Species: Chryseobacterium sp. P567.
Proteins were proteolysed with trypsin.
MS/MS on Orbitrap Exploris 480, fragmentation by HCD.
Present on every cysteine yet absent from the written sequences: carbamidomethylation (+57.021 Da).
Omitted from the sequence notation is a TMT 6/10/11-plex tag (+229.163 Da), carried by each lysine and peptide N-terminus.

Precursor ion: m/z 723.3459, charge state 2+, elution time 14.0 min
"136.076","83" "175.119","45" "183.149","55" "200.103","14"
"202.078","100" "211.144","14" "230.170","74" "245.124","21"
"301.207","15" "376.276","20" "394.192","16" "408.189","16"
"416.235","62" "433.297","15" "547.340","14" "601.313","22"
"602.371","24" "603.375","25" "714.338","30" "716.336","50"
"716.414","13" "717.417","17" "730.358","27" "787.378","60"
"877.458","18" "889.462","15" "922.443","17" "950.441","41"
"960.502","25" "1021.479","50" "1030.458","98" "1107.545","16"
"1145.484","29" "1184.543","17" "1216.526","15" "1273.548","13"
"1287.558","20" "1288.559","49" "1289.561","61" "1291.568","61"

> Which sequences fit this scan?
  ADGQEGYAYSR: 99%

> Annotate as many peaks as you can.
1030.458 -> y9, 136.076 -> imm(Y), 230.170 -> tag ion, 416.235 -> b2, 787.378 -> b6, 1021.479 -> b8, 716.336 -> y6, 175.119 -> y1, 950.441 -> b7, 714.338 -> precursor-H2O^2+, 1145.484 -> y10, 730.358 -> b5, 601.313 -> b4, 245.124 -> y2-NH3, 1184.543 -> b9, 922.443 -> a7, 408.189 -> y3-NH3, 301.207 -> b1

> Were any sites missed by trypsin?
None were missed.

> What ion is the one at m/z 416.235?
m/z 416.235 is labelled b2, which refers to the first 2 residues (AD), charge 1+.

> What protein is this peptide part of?
SH3 domain-containing protein (EG352_10105, A0A1Z3W3M3, Chryseobacterium indologenes), residues 125 to 135 (shared; other genes: 1).

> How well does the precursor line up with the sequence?
Against the calculated m/z of 723.3466, the error is -0.9 ppm.